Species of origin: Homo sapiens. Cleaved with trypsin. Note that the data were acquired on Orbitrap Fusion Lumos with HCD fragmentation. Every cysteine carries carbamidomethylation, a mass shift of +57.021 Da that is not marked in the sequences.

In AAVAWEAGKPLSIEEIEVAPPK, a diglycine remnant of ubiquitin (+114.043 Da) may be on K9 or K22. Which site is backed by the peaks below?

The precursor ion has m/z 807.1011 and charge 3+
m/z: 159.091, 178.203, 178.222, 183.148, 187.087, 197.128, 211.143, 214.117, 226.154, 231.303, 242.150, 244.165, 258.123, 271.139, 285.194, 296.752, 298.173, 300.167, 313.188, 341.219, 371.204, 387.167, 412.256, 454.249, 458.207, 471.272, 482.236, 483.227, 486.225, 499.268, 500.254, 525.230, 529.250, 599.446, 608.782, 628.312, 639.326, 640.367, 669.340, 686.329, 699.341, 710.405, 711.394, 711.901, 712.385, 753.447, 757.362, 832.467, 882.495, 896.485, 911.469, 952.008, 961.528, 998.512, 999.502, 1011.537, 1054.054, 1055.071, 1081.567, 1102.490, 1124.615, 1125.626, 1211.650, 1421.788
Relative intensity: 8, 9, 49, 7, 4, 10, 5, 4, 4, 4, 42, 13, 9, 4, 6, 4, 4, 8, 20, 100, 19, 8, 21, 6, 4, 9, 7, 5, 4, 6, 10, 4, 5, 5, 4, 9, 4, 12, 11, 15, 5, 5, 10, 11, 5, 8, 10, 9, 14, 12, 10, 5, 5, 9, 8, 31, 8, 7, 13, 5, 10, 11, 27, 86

The modification must be on K9, not on K22, to fit y3 at 341.219, y9 at 1011.537 and y13 at 1421.788. The modification sits at K9, so the peptide is AAVAWEAGK[GG]PLSIEEIEVAPPK.

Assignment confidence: confident, 99%
Peaks accounted for:
- 244.165: y2 +PK
- 341.219: y3 +P
- 412.256: y4 +A
- 640.367: y6 +EV
- 753.447: y7 +I
- 882.495: y8 +E
- 1011.537: y9 +E
- 1124.615: y10 +I
- 1211.650: y11 +S
- 1421.788: y13 +PL
- 711.394: y13 2+
- 832.467: y14 2+ +K[GG]
- 896.485: y16 2+ +AG
- 1054.054: y18 2+ +WE
- 242.150: b3 +AAV
- 313.188: b4 +A
- 499.268: b5 +W
- 628.312: b6 +E
- 699.341: b7 +A
- 998.512: b9 +GK[GG]
- 226.154: y2-H2O
- 952.008: y17-H2O 2+
- 639.326: b12-H2O 2+
- 285.194: a4
- 471.272: a5
- 183.148: PL-CO internal
- 211.143: PL internal
- 258.123: AW internal
- 300.167: GK[GG] internal
- 371.204: AGK[GG] internal
- 387.167: AWE internal
- 159.091: W immonium
- 711.901: y13 2+ iso1
- 1125.626: y10 iso1